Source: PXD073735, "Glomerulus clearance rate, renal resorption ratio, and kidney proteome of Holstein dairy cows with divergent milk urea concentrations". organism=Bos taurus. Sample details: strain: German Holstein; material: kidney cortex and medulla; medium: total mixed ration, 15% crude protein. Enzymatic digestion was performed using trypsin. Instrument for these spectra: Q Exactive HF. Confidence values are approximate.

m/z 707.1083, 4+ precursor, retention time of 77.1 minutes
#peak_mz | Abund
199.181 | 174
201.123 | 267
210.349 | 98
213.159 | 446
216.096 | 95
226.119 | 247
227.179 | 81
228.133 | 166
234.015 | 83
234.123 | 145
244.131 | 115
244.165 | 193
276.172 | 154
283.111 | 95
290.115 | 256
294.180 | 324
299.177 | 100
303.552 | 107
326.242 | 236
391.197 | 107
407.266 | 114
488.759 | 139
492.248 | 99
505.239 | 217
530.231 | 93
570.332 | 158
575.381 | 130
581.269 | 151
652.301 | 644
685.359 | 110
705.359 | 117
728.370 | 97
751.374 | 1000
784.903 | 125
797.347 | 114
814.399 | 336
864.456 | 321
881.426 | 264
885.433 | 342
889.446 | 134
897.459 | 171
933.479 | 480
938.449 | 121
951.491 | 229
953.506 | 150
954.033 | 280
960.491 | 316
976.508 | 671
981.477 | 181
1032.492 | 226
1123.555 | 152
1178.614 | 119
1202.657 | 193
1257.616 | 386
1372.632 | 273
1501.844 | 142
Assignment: DLTHNAVISINFKDPQFAEDYIFK
Confidence: 0.99
Bond coverage: 16 of 23
Protein: 5'-3' exoribonuclease (XRN2, F1MKX7)
Protein positions: 744-767
Organism: Bos taurus
Precursor neutral mass: 2824.404 Da
Peak annotations: 751.374 is b7; 652.301 is b6; 933.479 is b9-H2O; 213.159 is internal VI; 1257.616 is y10; 885.433 is y7; 814.399 is y6; 294.180 is y2; 864.456 is b8; 1372.632 is y11; 201.123 is a2; 881.426 is y14(2+); 226.119 is internal PQ; 951.491 is b9; 1032.492 is y8; 505.239 is internal NFKD; 981.477 is y16(2+); 897.459 is b16(2+); 228.133 is internal IN; 570.332 is y4; 276.172 is y2-H2O; 581.269 is b5; 784.903 is b14(2+); 1178.614 is b11; 244.131 is internal KD; 407.266 is y3; 685.359 is y5; 391.197 is internal FKD